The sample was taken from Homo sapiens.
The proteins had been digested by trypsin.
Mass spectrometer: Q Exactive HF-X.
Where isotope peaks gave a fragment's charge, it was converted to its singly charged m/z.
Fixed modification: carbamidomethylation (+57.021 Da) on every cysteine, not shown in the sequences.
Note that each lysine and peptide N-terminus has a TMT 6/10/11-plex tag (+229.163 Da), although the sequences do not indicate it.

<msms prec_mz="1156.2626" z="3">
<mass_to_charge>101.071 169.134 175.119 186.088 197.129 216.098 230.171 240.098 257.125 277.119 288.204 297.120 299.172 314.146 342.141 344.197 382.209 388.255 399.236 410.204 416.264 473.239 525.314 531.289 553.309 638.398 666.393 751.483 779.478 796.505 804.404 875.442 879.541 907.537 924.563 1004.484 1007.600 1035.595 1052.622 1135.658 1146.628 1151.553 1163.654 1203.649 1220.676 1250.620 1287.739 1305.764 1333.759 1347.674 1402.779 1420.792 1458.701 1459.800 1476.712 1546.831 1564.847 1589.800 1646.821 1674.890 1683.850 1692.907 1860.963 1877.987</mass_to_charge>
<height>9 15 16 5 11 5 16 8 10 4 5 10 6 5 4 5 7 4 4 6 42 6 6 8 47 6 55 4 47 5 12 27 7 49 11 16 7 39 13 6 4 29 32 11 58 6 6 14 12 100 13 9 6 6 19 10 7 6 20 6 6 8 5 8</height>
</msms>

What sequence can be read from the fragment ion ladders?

Precursor at m/z 1156.2626 and 3+, hence neutral mass 3465.766 Da.

y ions read from the C-terminal end; the starting point is water plus a proton (19.018):
y1 175.119: +156.101 = R
y2 288.204: +113.085 = L/I
y3 416.264: +128.060 = Q
y4 531.289: +115.025 = D
y6 804.404: +273.115 = a gap that fits C(+57.02) + L/I, or S + W (order open)
y7 875.442: +71.038 = A
y8 1004.484: +129.042 = E
y9 1151.553: +147.069 = F
y10 1250.620: +99.067 = V
y11 1347.674: +97.054 = P
y12 1476.712: +129.038 = E
y13 1589.800: +113.088 = L/I
y14 1646.821: +57.021 = G
Gap between the last y ion and the whole peptide (MH+): 1819.95 = a gap of unknown composition

Starting from a proton (1.007), the b series reads from the N-terminus:
b2 553.309: +552.302 = a gap that fits H + W, after taking off the terminal +229.16 (order open)
b3 666.393: +113.084 = L/I
b4 779.478: +113.085 = L/I
b5 907.537: +128.059 = Q
b6 1035.595: +128.058 = Q
b7 1163.654: +128.059 = Q
b8 1220.676: +57.022 = G
b9 1333.759: +113.083 = L/I
b10 1420.792: +87.033 = S
b12 1564.847: +144.055 = a gap that fits G + S (order open)
b13 1692.907: +128.060 = Q
b15 1877.987: +185.080 = a gap that fits A + N, or G + Q (order open)

Joining the ladders at b 1692.907 and y 1646.821: 128.05 = Q

Reading, N- to C-terminus: <552.302>LLQQQGLS<144.055>QQGLEPVFEA<273.115>DQLR (unresolved stretches are given as masses). Each L may be isoleucine.

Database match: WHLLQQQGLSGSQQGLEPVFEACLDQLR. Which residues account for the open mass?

552.302: (+229.16)-WH, 552.301 by calculation
144.055: GS, 144.053 by calculation
273.115: C(+57.02)L, 273.115 by calculation
Peptide mass: 3465.767 Da (calculated).

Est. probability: 0.99
Marked peaks: imm. Q 101.071, int PV-CO 169.134, y(1) 175.119, int QG 186.088, int PV 197.129, int SQ 216.098, whole tag 230.171, int QQ 257.125, int FE 277.119, y(2) 288.204, int QGL 299.172, int QQG 314.146, int PVF 344.197, a(1) 388.255, y(3)-NH3 399.236, y(3) 416.264, int EPVF 473.239, a(2) 525.314, y(4) 531.289, b(2) 553.309, a(3) 638.398, b(3) 666.393, a(4) 751.483, b(4) 779.478, y(6) 804.404, y(7) 875.442, a(5) 879.541, b(5) 907.537, y(8) 1004.484, a(6) 1007.600, b(6) 1035.595, a(7) 1135.658, b(7)-NH3 1146.628, y(9) 1151.553, b(7) 1163.654, b(8)-NH3 1203.649, b(8) 1220.676, y(10) 1250.620, a(9) 1305.764, b(9) 1333.759, y(11) 1347.674, b(10)-H2O 1402.779, b(10) 1420.792, y(12)-H2O 1458.701, b(11)-H2O 1459.800, y(12) 1476.712, b(12)-H2O 1546.831, b(12) 1564.847, y(13) 1589.800, y(14) 1646.821, b(13)-H2O 1674.890, b(13) 1692.907, b(15)-NH3 1860.963, b(15) 1877.987